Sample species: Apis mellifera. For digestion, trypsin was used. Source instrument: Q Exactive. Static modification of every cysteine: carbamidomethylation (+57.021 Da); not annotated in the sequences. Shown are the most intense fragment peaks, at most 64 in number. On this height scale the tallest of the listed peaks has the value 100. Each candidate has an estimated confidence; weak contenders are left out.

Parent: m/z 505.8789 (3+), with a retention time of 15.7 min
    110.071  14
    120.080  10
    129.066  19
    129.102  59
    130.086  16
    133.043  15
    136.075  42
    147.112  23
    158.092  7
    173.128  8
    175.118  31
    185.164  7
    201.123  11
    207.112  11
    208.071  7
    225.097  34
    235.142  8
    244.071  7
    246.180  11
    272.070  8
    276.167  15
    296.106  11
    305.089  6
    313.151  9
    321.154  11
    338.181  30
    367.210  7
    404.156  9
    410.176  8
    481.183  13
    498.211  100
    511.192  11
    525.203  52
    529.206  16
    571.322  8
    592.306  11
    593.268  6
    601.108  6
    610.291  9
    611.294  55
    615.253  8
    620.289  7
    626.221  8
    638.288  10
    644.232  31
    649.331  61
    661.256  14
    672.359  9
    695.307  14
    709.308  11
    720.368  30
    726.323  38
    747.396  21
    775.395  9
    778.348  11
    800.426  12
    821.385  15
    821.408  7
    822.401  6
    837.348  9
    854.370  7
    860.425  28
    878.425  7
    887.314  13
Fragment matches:
* 498.211 = y3
* 611.294 = y4
* 136.075 = imm. Y
* 726.323 = y5
* 175.118 = y1
* 644.232 = b5-H2O
* 338.181 = y2
* 529.206 = b4-H2O
* 133.043 = imm. C(cam)
* 481.183 = y3-NH3
* 887.314 = b7-H2O
* 321.154 = y2-NH3
* 837.348 = y6-NH3
* 272.070 = b2-H2O
* 158.092 = y1-NH3
Proposed peptides:
* ECKEDQDLCYR (high)
Mods: only the fixed ones
Chemical formula: C60H94N18O24S2
Precursor error: +1.2 ppm
Bond coverage: 5 of 10
Protein match: CCHC-type zinc finger protein CG3800 (725076, A0A7M7FYJ8)
Protein positions: 58-68
Taxon: Apis mellifera
Order not shown by the fragments: E1-Q6
Likely co-fragmented peptide: SHGQDLGTAGSCVVK, 3+, precursor 505.91. Ions: y1 147.112, b2 225.097, y2 246.180, b4 410.176, b5 525.203, y5 592.306, b6 638.288, y6 649.331, b7 695.307, y7 720.368